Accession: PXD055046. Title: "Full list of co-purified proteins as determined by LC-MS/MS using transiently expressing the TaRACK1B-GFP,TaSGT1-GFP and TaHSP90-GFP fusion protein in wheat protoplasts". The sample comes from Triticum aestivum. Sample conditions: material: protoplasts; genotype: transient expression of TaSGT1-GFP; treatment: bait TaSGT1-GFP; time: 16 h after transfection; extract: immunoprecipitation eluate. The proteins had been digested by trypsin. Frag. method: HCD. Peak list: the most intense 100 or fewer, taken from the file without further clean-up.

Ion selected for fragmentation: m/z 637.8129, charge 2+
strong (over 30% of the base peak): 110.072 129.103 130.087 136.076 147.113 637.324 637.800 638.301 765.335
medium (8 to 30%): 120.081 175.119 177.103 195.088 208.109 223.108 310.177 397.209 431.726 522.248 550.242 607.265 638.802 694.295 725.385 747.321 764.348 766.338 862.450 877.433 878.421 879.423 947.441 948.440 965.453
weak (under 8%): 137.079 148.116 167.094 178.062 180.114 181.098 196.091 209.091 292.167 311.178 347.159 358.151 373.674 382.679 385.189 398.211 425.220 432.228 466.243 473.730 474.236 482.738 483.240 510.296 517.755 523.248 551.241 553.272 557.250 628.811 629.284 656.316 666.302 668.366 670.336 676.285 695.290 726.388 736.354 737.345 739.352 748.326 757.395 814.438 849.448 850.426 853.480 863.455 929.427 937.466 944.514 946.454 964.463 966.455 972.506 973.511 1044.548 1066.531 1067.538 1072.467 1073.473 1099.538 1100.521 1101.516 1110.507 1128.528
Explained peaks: y(1) +K 147.113, y(2) +Y 310.177, y(3) +S 397.209, y(4) +I 510.296, y(6) +SA 668.366, y(7) +G 725.385, y(8) +H 862.450, y(8) 2+ 431.726, y(10) +GF 1066.531, b(2) +(-17.03)-QP 209.091, b(5) +GFH 550.242, b(6) +G 607.265, b(7) +S 694.295, b(8) +A 765.335, b(9) +I 878.421, b(10) +S 965.453, b(11) +Y 1128.528, y(1)-H2O 129.103, y(1)-NH3 130.087, y(2)-H2O 292.167, b(7)-H2O 676.285, b(8)-H2O 747.321, b(10)-H2O 947.441, b(11)-H2O 1110.507, a(2) 181.098, a(5) 522.248, a(7) 666.302, a(9) 850.426, a(11) 1100.521, p-H2O 2+ 628.811, int HG-CO 167.094, int HG 195.088, imm H 110.072, imm F 120.081, imm Y 136.076, imm Y M+1 137.079, y(1) M+1 148.116, int HG M+1 196.091, y(2) M+1 311.178, y(3) M+1 398.211, y(8) 2+ M+1 432.228, a(5) M+1 523.248, b(5) M+1 551.241, y(7) M+1 726.388, b(8)-H2O M+1 748.326, b(8) M+1 766.338, y(8) M+1 863.455, b(9) M+1 879.423, b(10)-H2O M+1 948.440, b(10) M+1 966.455, y(10) M+1 1067.538, a(11) M+1 1101.516
Candidates, best first:
  (-17.03)-QPGFHGSAISYK (confidence 0.99)
Calculated mass: 1273.6091 Da; Matched intensity: 61%; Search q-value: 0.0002; Neutral mass: 1273.611 Da; Order taken from the database: Q1-P2, G3-F4